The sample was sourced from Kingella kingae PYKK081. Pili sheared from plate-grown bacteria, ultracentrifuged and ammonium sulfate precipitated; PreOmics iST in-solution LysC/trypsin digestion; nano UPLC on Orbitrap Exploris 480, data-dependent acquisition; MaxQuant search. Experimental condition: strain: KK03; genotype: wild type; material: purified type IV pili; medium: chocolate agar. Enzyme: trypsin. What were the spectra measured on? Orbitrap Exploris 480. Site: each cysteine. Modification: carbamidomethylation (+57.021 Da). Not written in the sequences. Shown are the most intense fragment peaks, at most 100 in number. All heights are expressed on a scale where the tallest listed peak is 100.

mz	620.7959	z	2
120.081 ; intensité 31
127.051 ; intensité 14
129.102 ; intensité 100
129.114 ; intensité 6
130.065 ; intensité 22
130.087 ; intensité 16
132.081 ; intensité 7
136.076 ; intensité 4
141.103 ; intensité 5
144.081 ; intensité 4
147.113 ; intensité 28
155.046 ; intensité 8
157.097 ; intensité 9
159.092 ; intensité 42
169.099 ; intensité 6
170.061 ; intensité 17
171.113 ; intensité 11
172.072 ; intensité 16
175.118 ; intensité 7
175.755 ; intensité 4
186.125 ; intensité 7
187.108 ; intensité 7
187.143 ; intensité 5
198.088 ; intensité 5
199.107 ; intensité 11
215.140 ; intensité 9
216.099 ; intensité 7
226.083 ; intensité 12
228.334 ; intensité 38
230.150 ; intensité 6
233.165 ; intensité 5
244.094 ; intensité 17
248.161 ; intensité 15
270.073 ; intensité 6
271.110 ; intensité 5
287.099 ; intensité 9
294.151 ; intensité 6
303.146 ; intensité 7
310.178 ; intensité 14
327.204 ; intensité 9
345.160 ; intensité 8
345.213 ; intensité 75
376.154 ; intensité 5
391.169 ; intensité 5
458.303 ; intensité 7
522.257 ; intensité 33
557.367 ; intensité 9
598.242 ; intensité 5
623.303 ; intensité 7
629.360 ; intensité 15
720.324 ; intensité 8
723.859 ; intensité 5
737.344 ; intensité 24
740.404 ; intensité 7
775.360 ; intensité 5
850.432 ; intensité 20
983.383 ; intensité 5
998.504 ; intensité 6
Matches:
#1 ENFINTPDYK [99%]
Modified residues: none; Monoisotopic mass: 1239.5772 Da; Mass error: +0.1 ppm; Intensity explained: 41%; Cleavages seen: 7 of 9; Neutral mass: 1239.577 Da
Annotated peaks:
  120.081 immonium F
  129.102 y1-H2O
  130.087 y1-NH3
  136.076 immonium Y
  147.113 y1
  216.099 a2
  226.083 b2-H2O
  244.094 b2
  303.146 y5-H2O++
  310.178 y2
  391.169 b3
  522.257 y4
  623.303 y5
  720.324 y6-NH3
  737.344 y6
  850.432 y7